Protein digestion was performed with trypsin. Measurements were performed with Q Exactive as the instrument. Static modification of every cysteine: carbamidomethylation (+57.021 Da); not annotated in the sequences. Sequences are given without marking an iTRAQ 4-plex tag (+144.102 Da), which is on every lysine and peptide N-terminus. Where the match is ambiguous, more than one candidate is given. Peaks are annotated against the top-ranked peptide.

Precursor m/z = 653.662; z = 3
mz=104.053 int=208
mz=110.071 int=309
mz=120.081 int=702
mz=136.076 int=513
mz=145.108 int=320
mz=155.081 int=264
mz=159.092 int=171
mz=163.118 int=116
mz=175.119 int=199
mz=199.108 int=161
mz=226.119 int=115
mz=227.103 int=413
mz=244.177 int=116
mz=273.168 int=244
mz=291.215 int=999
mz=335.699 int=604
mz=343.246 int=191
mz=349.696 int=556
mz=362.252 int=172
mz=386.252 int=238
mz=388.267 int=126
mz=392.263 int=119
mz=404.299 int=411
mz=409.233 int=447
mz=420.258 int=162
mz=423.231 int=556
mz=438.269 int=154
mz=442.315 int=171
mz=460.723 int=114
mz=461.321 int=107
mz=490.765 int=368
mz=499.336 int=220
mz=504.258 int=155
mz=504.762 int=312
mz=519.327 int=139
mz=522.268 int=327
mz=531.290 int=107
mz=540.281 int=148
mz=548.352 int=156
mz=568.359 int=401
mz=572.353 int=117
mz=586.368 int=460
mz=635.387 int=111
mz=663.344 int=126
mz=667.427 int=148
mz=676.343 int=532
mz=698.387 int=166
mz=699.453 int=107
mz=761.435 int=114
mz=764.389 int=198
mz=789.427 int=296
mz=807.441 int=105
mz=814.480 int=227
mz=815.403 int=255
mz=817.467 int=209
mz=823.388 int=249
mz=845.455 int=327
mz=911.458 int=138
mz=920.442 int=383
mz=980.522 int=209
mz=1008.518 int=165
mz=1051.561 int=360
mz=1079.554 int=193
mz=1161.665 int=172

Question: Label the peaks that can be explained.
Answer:
291.215 → y1 +K
420.258 → y2 +E
663.344 → y4 +NE
764.389 → y5 +T
911.458 → y6 +F
522.268 → b3 +FET
676.343 → b5 +PG
789.427 → b6 +I
531.290 → y3-18
504.258 → b3-18
761.435 → a6
104.053 → imm. M
120.081 → imm. F
145.108 → cleaved tag

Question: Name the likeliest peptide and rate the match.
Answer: FETPGIMQFTNEEK
Confidence: 0.99

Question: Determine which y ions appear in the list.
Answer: y1, y2, y4, y5 and y6.

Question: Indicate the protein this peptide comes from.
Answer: 2-oxoglutarate dehydrogenase complex component E1 (Ogdh, Q60597), residues 238 to 251.

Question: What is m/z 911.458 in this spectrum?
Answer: m/z 911.458 is assigned as y6, that is, the last 6 residues (FTNEEK), charge 1+.